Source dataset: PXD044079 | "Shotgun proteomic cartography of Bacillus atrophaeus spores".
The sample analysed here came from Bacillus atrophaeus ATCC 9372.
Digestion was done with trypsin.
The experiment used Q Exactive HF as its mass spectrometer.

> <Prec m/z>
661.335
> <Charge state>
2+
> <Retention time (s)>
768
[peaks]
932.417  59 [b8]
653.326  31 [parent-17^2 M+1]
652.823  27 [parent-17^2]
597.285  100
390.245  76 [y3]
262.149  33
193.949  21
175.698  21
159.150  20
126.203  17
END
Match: RVEGNNFDSRK (prob. 60%)